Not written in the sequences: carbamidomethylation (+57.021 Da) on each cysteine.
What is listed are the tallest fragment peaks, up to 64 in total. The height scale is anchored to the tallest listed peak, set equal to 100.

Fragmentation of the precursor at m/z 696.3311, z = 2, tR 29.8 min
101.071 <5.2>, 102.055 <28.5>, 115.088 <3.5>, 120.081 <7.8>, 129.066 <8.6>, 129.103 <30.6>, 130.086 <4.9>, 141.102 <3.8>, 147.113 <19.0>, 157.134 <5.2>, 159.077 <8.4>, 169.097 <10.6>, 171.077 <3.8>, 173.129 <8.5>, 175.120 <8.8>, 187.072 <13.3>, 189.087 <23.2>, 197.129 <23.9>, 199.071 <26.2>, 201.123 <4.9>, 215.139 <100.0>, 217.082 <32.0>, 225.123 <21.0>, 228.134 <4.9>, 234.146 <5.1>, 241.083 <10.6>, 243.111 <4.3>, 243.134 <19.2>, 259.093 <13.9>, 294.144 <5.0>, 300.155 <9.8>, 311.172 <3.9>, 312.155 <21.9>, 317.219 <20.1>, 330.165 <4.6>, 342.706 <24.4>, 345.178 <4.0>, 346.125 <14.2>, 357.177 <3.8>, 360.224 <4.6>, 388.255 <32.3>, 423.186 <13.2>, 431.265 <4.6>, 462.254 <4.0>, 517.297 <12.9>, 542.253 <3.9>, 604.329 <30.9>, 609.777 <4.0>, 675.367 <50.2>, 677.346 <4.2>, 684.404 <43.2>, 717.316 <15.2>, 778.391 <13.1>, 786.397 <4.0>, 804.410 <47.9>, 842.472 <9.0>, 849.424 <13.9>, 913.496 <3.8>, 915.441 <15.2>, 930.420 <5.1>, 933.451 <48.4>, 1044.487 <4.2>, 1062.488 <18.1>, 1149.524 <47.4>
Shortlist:
1) ELSEEEASEAGLK (0.99)
Formula: C57H94N14O26; Calculated mass: 1390.6464 Da; Precursor mass error: +0.9 ppm; Explained intensity: 72%; Bond coverage: 10 of 12; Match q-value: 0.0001; Source protein: Putative heat shock protein 75 (TGGT1_292920, A0A125YFW1); Organism: Toxoplasma gondii; Observed mass: 1390.648 Da; Order not fixed by the main ion series: E1-L2, G11-L12
Explained peaks: a2+ 215.14, y7+ 675.37, y9+ 933.45, y8+ 804.41, y11+ 1149.52, y4+ 388.26, int. SE 217.08, y6+ 604.33, y1-H2O+ 129.10, a1+ 102.06, int. SE-H2O 199.07, int. SE-CO 189.09, b3-H2O+ 312.16, b2-H2O+ 225.12, y3+ 317.22, b2+ 243.13, y1+ 147.11, y10+ 1062.49, y9-H2O+ 915.44, int. SEE 346.13, int. EE 259.09, y5+ 517.30, int. EE-H2O 241.08, int. AG 129.07, int. LS-CO 173.13, int. AS 159.08, int. AG-CO 101.07, y1-NH3+ 130.09, int. LS 201.12, b3+ 330.17, y10-H2O+ 1044.49, y8-H2O+ 786.40

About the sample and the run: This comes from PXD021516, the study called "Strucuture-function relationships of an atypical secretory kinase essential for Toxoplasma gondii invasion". The origin of the sample is Toxoplasma gondii GT1. The digest was prepared with trypsin. For these measurements the instrument was Q Exactive Plus.